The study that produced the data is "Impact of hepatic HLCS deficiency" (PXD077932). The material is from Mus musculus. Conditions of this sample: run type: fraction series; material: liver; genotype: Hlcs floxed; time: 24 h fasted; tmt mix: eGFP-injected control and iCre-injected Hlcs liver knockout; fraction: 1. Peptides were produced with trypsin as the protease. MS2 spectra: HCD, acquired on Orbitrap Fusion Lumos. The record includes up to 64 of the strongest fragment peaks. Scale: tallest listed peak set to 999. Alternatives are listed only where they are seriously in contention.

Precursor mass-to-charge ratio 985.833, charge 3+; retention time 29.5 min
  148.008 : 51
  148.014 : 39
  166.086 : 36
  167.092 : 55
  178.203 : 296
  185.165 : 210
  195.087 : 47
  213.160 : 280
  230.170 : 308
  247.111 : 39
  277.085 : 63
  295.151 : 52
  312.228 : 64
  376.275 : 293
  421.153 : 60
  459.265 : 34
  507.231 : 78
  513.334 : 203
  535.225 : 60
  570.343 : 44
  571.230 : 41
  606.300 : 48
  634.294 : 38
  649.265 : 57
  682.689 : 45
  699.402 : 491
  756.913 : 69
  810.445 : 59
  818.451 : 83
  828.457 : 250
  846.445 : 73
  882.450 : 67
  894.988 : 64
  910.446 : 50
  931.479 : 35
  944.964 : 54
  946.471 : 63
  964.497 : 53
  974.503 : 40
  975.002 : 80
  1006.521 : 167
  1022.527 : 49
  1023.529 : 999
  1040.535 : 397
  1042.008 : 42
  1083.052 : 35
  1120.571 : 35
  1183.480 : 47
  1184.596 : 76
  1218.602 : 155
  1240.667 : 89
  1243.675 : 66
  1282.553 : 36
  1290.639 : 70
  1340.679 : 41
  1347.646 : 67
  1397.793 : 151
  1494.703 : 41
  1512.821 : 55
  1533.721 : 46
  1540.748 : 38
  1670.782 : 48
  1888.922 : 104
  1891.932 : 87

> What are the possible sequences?
VLVM(+15.99)EGAGHPC(+57.02)YLDK(+229.16)PDEWHK(+229.16)
Reliability: 0.99

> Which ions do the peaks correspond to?
| m/z | ion |
|---|---|
| 167.09 | int GH-CO |
| 185.17 | a2+ |
| 195.09 | int GH |
| 213.16 | b2+ |
| 230.17 | tag ion |
| 247.11 | int VM(+15.99) |
| 277.09 | int M(+15.99)E |
| 312.23 | b3+ |
| 376.28 | y1+ |
| 421.15 | int PC(+57.02)Y |
| 459.27 | b4+ |
| 513.33 | y2+ |
| 570.34 | int DK(+229.16)P |
| 649.27 | int PC(+57.02)YLD |
| 756.91 | y8++ |
| 810.45 | y4-H2O+ |
| 828.46 | y4+ |
| 846.45 | b9-CH4SO+ |
| 882.45 | a9+ |
| 894.99 | y10++ |
| 910.45 | b9+ |
| 964.50 | precursor-CH4SO+++ |
| 975.00 | y11++ |
| 1006.52 | int PC(+57.02)YLDK(+229.16) |
| 1022.53 | y6-H2O+ |
| 1023.53 | y12++ |
| 1040.54 | y6+ |
| 1083.05 | y13-H2O++ |
| 1120.57 | y14++ |
| 1184.60 | y16++ |
| 1397.79 | y7+ |
| 1494.70 | b14-CH4SO+ |
| 1512.82 | y8+ |

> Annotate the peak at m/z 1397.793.
The signal at m/z 1397.793 corresponds to y7+, namely the last 7 residues (KPDEWHK), charge 1+.

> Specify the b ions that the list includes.
b2, b3, b4 and b9.